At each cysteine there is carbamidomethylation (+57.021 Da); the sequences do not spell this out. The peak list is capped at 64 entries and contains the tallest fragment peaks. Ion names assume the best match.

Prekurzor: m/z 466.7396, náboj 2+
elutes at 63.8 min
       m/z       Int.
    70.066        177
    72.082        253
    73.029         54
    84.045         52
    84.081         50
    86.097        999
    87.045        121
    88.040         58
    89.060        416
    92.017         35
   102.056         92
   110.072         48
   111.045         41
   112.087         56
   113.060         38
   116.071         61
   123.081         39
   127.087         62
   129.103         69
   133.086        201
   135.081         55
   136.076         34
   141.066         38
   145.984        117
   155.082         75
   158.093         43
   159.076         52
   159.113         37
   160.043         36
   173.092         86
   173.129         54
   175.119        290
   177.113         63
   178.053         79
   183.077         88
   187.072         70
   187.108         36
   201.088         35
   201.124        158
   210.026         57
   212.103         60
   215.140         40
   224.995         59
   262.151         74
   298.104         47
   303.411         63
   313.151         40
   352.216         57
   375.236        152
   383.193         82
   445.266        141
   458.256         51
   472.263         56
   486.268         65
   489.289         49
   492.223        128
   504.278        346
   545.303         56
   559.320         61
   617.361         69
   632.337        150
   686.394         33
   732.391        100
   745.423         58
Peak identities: 175.119: y1; 262.151: y2; 375.236: y3; 504.278: y4; 617.361: y5; 732.391: y6; 201.088: b2; 158.093: y1-NH3; 486.268: y4-H2O; 183.077: b2-H2O; 298.104: b3-H2O; 102.056: a1; 173.092: a2; 84.045: Imm-E-H2O; 86.097: Imm-L/I; 88.040: Imm-D; 112.087: Imm-R-NH3
Rank 1: EADIELSR
Estimated confidence: high
Mods: none
Formula: C38H65N11O16
Monoisotopic mass: 931.4611 Da
Explained intensity: 41%
Cleavages seen: 6 of 7
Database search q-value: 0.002
Protein match: Putative Outer membrane efflux protein (NITINOP_0713, A0A0S4KR62)

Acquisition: The material is from Candidatus Nitrospira inopinata. Protein digestion was performed with trypsin. Acquisition details: instrument Q Exactive HF, fragmentation HCD.